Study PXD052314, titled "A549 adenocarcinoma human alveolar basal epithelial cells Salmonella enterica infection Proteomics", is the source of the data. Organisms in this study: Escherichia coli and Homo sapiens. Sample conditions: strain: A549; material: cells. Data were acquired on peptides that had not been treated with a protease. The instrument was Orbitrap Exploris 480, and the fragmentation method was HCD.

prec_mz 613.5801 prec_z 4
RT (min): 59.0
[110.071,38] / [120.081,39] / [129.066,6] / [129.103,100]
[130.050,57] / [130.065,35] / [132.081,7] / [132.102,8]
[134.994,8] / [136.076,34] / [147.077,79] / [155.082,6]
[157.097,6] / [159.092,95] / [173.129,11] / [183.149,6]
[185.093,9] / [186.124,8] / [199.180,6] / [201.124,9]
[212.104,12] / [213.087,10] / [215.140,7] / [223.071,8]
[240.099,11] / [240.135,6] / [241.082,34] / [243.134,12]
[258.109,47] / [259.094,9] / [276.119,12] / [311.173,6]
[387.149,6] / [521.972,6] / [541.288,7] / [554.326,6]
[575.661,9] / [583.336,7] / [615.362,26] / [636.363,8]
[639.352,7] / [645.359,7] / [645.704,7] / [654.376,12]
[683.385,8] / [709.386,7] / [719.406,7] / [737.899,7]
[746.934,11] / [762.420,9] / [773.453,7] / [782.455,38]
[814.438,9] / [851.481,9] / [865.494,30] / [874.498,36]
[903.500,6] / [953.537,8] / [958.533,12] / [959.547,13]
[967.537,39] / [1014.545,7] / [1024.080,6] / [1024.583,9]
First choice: KQFHIKLKTPGVDAPSWLEEQ
Match confidence: confident
Modified residues: none
Calculated mass: 2450.2958 Da
Matched intensity: 66%
Protein match: Arfaptin-1 (ARFIP1, P53367)
Protein positions: 353-373
Taxon: Homo sapiens
Precursor neutral mass: 2450.291 Da
Order not shown by the fragments: K1-H4, K6-D13
What each peak is: 110.071 H immonium, 120.081 b2-H2O++, 129.066 y1-H2O, 129.103 internal GV-CO, 130.050 y1-NH3, 147.077 y1, 155.082 internal PG, 157.097 internal GV, 159.092 W immonium, 185.093 internal PS, 215.140 internal LE-CO, 240.135 b2-NH3, 243.134 internal LE, 258.109 y2-H2O, 259.094 y2-NH3, 276.119 y2, 387.149 y3-H2O, 521.972 b14+++, 541.288 b4, 554.326 b15+++, 583.336 b16+++, 636.363 b5-H2O, 645.359 b17+++, 654.376 b5, 746.934 b13++, 773.453 b14-H2O++, 865.494 b16-H2O++, 874.498 b16++, 958.533 b17-H2O++, 967.537 b17++, 1024.080 b18++, 1024.583 b18++ 13C